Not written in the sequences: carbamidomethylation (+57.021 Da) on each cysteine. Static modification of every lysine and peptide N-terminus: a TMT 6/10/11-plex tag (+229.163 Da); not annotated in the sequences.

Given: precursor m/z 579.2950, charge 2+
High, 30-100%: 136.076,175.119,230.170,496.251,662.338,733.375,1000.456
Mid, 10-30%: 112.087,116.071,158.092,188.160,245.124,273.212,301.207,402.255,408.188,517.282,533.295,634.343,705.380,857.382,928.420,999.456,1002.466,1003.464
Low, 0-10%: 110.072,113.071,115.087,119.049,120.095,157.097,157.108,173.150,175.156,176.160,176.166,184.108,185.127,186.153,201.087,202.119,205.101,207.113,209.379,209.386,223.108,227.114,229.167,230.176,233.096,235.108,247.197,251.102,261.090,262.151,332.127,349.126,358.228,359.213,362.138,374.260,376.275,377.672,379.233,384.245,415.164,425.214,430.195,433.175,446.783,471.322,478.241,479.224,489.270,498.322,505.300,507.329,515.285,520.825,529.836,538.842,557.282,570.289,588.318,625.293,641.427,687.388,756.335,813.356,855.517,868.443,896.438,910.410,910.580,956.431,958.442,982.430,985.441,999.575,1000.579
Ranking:
  ATMEAYSR (almost certain)
Modifications: only the fixed ones; Formula: C46[13C]4H81N12[15N]O16S; Precursor mass error: +0.4 ppm; Backbone bonds with an ion: 7 of 7; From protein: Annexin A7 (ANXA7, P20073); Residues: 378-385; Taxon: Homo sapiens; Observed mass: 1156.575 Da; Order not shown by the fragments: none
Fragment ions:
y1 +R: 175.119
y2 +S: 262.151
y3 +Y: 425.214
y4 +A: 496.251
y5 +E: 625.293
y6 +M: 756.335
y7 +T: 857.382
b1 +A: 301.207
b2 +T: 402.255
b3 +M: 533.295
b4 +E: 662.338
b5 +A: 733.375
b6 +Y: 896.438
y1-H2O: 157.108
y1-NH3: 158.092
y2-NH3: 245.124
y3-NH3: 408.188
y4-H2O: 478.241
y4-NH3: 479.224
b2-H2O: 384.245
b3-H2O: 515.285
a1: 273.212
a2: 374.260
a3: 505.300
a4: 634.343
a5: 705.380
a6: 868.443
prec-H2O²⁺: 570.289
int(EA): 201.087
int(TM-CO): 205.101
int(AY-CO): 207.113
int(YS-CO): 223.108
int(TM): 233.096
int(AY): 235.108
int(YS): 251.102
int(ME): 261.090
int(MEA): 332.127
int(TME): 362.138
int(TMEA): 433.175
immonium R-NH3: 112.087
immonium Y: 136.076
tag ion: 230.170

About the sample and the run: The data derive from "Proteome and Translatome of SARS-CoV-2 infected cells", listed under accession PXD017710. The origin of the sample is Homo sapiens. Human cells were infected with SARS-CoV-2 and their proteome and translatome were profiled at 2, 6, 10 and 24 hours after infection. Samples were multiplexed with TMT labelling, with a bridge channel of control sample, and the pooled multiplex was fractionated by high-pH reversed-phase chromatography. The sample: run type: fraction series; material: cells; fraction: 3. Protease for the digest: trypsin. Note that the data were acquired on Q Exactive HF with HCD fragmentation.